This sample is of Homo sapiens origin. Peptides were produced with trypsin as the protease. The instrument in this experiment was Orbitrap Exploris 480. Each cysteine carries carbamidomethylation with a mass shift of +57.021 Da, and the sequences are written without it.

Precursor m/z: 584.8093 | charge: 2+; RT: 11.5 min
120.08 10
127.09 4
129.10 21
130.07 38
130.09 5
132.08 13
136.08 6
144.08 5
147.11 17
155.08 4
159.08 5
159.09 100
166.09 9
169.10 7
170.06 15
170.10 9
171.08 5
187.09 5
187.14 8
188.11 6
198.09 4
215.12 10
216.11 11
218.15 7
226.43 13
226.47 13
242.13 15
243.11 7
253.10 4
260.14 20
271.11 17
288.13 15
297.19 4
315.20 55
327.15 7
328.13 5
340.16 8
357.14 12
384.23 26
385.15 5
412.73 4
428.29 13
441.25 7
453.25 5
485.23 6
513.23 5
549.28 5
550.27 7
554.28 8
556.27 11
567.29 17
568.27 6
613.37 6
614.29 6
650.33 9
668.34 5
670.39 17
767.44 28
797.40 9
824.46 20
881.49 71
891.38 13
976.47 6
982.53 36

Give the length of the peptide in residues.
It contains 12 residues.

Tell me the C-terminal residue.
Lysine, i.e. K.

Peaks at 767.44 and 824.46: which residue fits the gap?
A gap of 57.02 fits glycine (G), residue mass 57.02.

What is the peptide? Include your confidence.
#1 WTGGPGGQLPAK, 99%

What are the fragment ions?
[(127.09, "int GP-CO"), (129.10, "y_1-H2O"), (130.09, "y_1-NH3"), (147.11, "y_1"), (155.08, "int GP"), (159.08, "int TG"), (159.09, "immonium W"), (169.10, "int PA"), (218.15, "y_2"), (260.14, "a_2"), (288.13, "b_2"), (297.19, "y_3-H2O"), (315.20, "y_3"), (327.15, "b_3-H2O"), (340.16, "int PGGQ"), (384.23, "y_8^2+"), (412.73, "y_9^2+"), (428.29, "y_4"), (441.25, "y_10^2+"), (453.25, "int PGGQL"), (613.37, "y_6"), (670.39, "y_7"), (767.44, "y_8"), (824.46, "y_9"), (881.49, "y_10"), (982.53, "y_11")]

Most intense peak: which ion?
m/z 159.09 is due to immonium W, that is, the immonium ion of tryptophan.

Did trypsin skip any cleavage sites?
Count: 0.

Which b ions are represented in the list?
b2.

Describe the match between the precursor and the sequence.
Error in ppm: +0.3 (calculated m/z 584.8091).